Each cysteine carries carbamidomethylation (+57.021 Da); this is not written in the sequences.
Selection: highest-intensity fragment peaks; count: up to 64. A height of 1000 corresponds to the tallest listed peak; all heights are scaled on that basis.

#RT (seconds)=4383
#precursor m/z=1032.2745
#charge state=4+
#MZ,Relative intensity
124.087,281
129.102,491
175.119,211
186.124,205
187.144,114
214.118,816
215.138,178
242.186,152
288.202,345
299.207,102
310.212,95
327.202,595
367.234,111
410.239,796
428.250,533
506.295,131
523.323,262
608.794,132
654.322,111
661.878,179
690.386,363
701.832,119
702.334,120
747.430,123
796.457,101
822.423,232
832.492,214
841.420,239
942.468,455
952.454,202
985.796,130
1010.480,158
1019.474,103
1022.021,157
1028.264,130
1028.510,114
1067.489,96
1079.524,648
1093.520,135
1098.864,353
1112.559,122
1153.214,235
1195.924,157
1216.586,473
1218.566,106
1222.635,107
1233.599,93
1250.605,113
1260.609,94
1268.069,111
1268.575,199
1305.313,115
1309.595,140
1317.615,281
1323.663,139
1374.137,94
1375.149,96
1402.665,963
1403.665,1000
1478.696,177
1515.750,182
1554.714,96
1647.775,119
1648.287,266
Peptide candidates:
- (+43.01)-GILTLKYPIEHGIITNWDDMEKIWHHTFYNELR, confident
Elemental formula: C191H281N49O52S; Theoretical neutral mass: 4125.0571 Da; Bond coverage: 19 of 32; Precursor neutral mass: 4125.069 Da
Annotation:
175.119 y1
186.124 a2
187.144 internal-LT-CO
214.118 b2
215.138 internal-LT
242.186 internal-LK
288.202 y2
299.207 a3
327.202 b3
410.239 b4-H2O
428.250 b4
506.295 internal-TLKY
523.323 b5-H2O
608.794 y9²⁺
701.832 y10²⁺
702.334 y10²⁺ M+1
796.457 b14²⁺
822.423 y12²⁺
832.492 b7
841.420 y6
942.468 y7
952.454 y14²⁺
985.796 y23³⁺
1067.489 y16²⁺
1079.524 y8
1098.864 y26³⁺
1153.214 y27³⁺
1195.924 y28³⁺
1216.586 y9
1233.599 y29³⁺
1268.069 y19²⁺
1268.575 y19²⁺ M+1
1402.665 y10
1403.665 y10 M+1
1515.750 y11
1647.775 y26²⁺
1648.287 y26²⁺ M+1

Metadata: This one is from Homo sapiens. Recorded for this sample: clinical group: histologically normal; time: fetal; material: testis; extract: basic reversed-phase peptide fractionation; method: basic reversed-phase fractionation, LTQ Orbitrap Elite; fraction: 02. Enzyme used for proteolysis: trypsin. Fragmentation | HCD.